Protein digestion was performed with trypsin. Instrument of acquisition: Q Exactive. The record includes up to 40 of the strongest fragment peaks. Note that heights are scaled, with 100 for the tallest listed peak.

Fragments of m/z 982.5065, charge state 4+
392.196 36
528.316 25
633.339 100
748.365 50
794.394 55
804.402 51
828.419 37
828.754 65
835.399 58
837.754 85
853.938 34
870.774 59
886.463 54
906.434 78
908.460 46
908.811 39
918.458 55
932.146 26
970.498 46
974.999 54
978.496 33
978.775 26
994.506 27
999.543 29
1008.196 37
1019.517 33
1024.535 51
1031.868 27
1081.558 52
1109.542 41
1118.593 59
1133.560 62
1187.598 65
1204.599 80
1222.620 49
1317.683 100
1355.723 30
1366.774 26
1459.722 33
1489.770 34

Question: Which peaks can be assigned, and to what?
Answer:
| m/z | ion |
|---|---|
| 392.196 | y3 |
| 633.339 | y6 |
| 748.365 | y7 |
| 835.399 | y8 |
| 906.434 | y9 |
| 1019.517 | y10 |
| 1133.560 | y11 |
| 1204.599 | y12 |
| 1317.683 | y13 |
| 528.316 | b6 |
| 886.463 | b10 |
| 999.543 | b11 |
| 1355.723 | b14 |
| 804.402 | b16²⁺ |
| 853.938 | b17²⁺ |
| 918.458 | b18²⁺ |
| 974.999 | b19²⁺ |
| 1024.535 | b20²⁺ |
| 1081.558 | b21²⁺ |
| 1187.598 | b23²⁺ |
| 837.754 | b24³⁺ |
| 870.774 | b25³⁺ |
| 932.146 | b27³⁺ |

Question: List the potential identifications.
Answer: KGSGVVTAADIQLDHDVEIVNPDHVIANLASN[Deamidated]GALNMK
Posterior probability: 98%
Next best: none in contention

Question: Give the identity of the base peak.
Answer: m/z 633.339 is y6: the last 6 residues (GALNMK), charge 1+.

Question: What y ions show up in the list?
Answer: y3, y6, y7, y8, y9, y10, y11, y12 and y13.